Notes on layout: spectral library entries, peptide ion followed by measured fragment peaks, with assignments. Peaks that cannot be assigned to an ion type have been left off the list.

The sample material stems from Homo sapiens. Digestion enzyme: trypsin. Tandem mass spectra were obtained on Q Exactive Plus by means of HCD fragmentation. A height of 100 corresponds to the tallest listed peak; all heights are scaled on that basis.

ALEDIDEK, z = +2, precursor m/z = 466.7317
#1 Mz 157.1335 Int 100 [a(2)]
#2 Mz 748.3354 Int 41 [y(6)]
#3 Mz 129.1025 Int 36 [y(1)-18]
#4 Mz 276.1553 Int 32 [y(2)]
#5 Mz 258.1449 Int 32 [y(2)-18]
#6 Mz 147.1128 Int 26 [y(1)]
#7 Mz 391.1813 Int 21 [y(3)]
#8 Mz 185.1287 Int 21 [b(2)]
#9 Mz 619.2916 Int 19 [y(5)]
#10 Mz 504.2661 Int 18 [y(4)]
#11 Mz 130.0864 Int 16 [y(1)-17]
#12 Mz 245.0765 Int 15 [int. ED]
#13 Mz 730.3214 Int 11 [y(6)-18]
#14 Mz 201.1232 Int 8 [int. DI-28]
#15 Mz 102.0554 Int 8 [imm(E)]
#16 Mz 215.1383 Int 7 [int. LE-28]
#17 Mz 340.1503 Int 7 [int. LED-18]
#18 Mz 243.1342 Int 7 [int. LE]
#19 Mz 473.1884 Int 6 [int. EDID]
#20 Mz 358.1622 Int 5 [int. LED]
#21 Mz 227.0663 Int 5 [int. ED-18]
#22 Mz 229.1178 Int 5 [int. DI]
#23 Mz 217.0817 Int 5 [int. ED-28]
Reliability: secure

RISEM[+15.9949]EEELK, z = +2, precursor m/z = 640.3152
#1 Mz 129.1022 Int 100 [y(1)-18]
#2 Mz 608.3147 Int 100 [prec-64(2+)]
#3 Mz 147.1126 Int 69 [y(1)]
#4 Mz 130.0861 Int 52 [y(1)-17]
#5 Mz 260.1960 Int 45 [y(2)]
#6 Mz 956.4318 Int 42 [b(8)-64]
#7 Mz 102.0553 Int 40 [imm(E)]
#8 Mz 1020.4310 Int 36 [b(8)]
#9 Mz 891.3856 Int 16 [b(7)]
#10 Mz 1069.5120 Int 15 [b(9)-64]
#11 Mz 827.3835 Int 15 [b(7)-64]
#12 Mz 633.2982 Int 13 [b(5)]
#13 Mz 1133.4998 Int 12 [b(9)]
#14 Mz 371.2279 Int 10 [y(3)-18]
#15 Mz 762.3426 Int 10 [b(6)]
#16 Mz 698.3428 Int 10 [b(6)-64]
#17 Mz 992.4341 Int 10 [a(8)]
#18 Mz 112.0872 Int 8 [imm(R-17)]
#19 Mz 486.2665 Int 8 [b(4)]
#20 Mz 242.1865 Int 7 [y(2)-18]
Reliability: secure

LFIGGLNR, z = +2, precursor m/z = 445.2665
#1 Mz 120.0809 Int 100 [imm(F)]
#2 Mz 629.3690 Int 70 [y(6)]
#3 Mz 233.1648 Int 45 [a(2)]
#4 Mz 516.2886 Int 30 [y(5)]
#5 Mz 175.1189 Int 30 [y(1)]
#6 Mz 776.4423 Int 23 [y(7)]
#7 Mz 261.1594 Int 18 [b(2)]
#8 Mz 158.0925 Int 6 [y(1)-17]
#9 Mz 272.1339 Int 4 [y(2)-17]
#10 Mz 112.0869 Int 3 [imm(R-17)]
Reliability: probable

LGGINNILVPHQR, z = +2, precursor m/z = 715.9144
#1 Mz 537.2900 Int 100 [y(4)]
#2 Mz 110.0717 Int 63 [imm(H)]
#3 Mz 175.1190 Int 57 [y(1)]
#4 Mz 749.4442 Int 51 [y(6)]
#5 Mz 228.1344 Int 33 [b(3)]
#6 Mz 143.1182 Int 25 [a(2)]
#7 Mz 636.3566 Int 24 [y(5)]
#8 Mz 101.0712 Int 21 [imm(Q)]
#9 Mz 1090.6025 Int 17 [y(9)]
#10 Mz 171.1118 Int 14 [b(2)]
#11 Mz 552.2761 Int 12 [b(6)-17]
#12 Mz 976.5626 Int 11 [y(8)]
#13 Mz 342.1768 Int 11 [int. INN]
#14 Mz 520.2662 Int 11 [y(4)-17]
#15 Mz 303.1758 Int 10 [y(2)]
#16 Mz 862.5159 Int 10 [y(7)]
#17 Mz 112.0871 Int 9 [imm(R-17)]
#18 Mz 200.1397 Int 8 [a(3)]
Reliability: secure

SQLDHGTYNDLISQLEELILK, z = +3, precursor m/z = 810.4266
#1 Mz 1131.4668 Int 100 [b(10)]
#2 Mz 1072.6244 Int 77 [y(9)]
#3 Mz 216.0969 Int 55 [b(2)]
#4 Mz 1244.5513 Int 52 [b(11)]
#5 Mz 566.2371 Int 49 [b(10)(2+)]
#6 Mz 744.4490 Int 39 [y(6)]
#7 Mz 857.5367 Int 38 [y(7)]
#8 Mz 260.1966 Int 31 [y(2)]
#9 Mz 372.1765 Int 30 [int. LEE]
#10 Mz 147.1128 Int 29 [y(1)]
#11 Mz 136.0756 Int 23 [imm(Y)]
#12 Mz 485.2603 Int 22 [int. LEEL]
#13 Mz 373.2810 Int 21 [y(3)]
#14 Mz 129.1021 Int 20 [y(1)-18]
#15 Mz 329.1810 Int 19 [b(3)]
#16 Mz 130.0860 Int 17 [y(1)-17]
#17 Mz 201.1231 Int 17 [int. IS]
#18 Mz 739.3324 Int 16 [b(7)]
#19 Mz 615.4057 Int 16 [y(5)]
#20 Mz 243.1326 Int 16 [int. LE]
#21 Mz 985.5851 Int 15 [y(8)]
#22 Mz 486.3639 Int 15 [y(4)]
#23 Mz 638.2878 Int 14 [b(6)]
#24 Mz 110.0713 Int 14 [imm(H)]
#25 Mz 101.0711 Int 14 [imm(Q)]
#26 Mz 581.2629 Int 10 [b(5)]
#27 Mz 622.7775 Int 10 [b(11)(2+)]
#28 Mz 393.1424 Int 10 [int. YND]
#29 Mz 199.1808 Int 10 [int. LI-28]
#30 Mz 230.0763 Int 9 [int. ND]
#31 Mz 311.1729 Int 9 [b(3)-18]
#32 Mz 259.0926 Int 9 [int. EE]
#33 Mz 198.0865 Int 9 [b(2)-18]
#34 Mz 1227.5350 Int 9 [b(11)-17]
#35 Mz 227.1735 Int 8 [int. LI]
#36 Mz 215.1396 Int 8 [int. LE-28]
#37 Mz 557.2315 Int 7 [b(10)-18(2+)]
#38 Mz 242.1495 Int 6 [int. QL]
Reliability: secure